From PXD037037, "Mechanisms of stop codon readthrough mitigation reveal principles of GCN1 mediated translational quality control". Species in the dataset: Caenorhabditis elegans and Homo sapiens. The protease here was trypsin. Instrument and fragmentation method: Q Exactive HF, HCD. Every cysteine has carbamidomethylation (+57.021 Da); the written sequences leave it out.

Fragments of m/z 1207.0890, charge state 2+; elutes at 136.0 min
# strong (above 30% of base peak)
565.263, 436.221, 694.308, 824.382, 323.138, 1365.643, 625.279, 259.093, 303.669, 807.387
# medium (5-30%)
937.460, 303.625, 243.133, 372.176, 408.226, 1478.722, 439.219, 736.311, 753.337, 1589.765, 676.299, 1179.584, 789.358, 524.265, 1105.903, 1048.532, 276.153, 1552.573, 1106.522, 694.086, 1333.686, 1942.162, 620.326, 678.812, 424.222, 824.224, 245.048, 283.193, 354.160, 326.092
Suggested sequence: [Formyl]-FFLEEIQLGEELLAQGEYEK (0.85)
PTMs: formylation on the N-terminus; Elemental formula: C111H165N23O37; Precursor mass error: -4.2 ppm; Explained intensity: 81%; Bond coverage: 14 of 19; From protein: Mitochondrial import receptor subunit TOM20 homolog (TOMM20, Q15388); Residues: 69-88; Organism: Homo sapiens; Stretches of unproven order: F1-F2, G9-E10, E11-L12, G16-E17, E19-K20
Ions assigned: 276.153 y2; 439.219 y3; 625.279 y5; 753.337 y6; 824.382 y7; 937.460 y8; 1179.584 y10; 1365.643 y12; 1478.722 y13; 323.138 b2; 436.221 b3; 565.263 b4; 694.308 b5; 807.387 b6; 1048.532 b8; 736.311 y6-NH3; 1589.765 y14-NH3; 676.299 b5-H2O; 408.226 a3; 243.133 LE internal; 259.093 EE internal; 372.176 LEE internal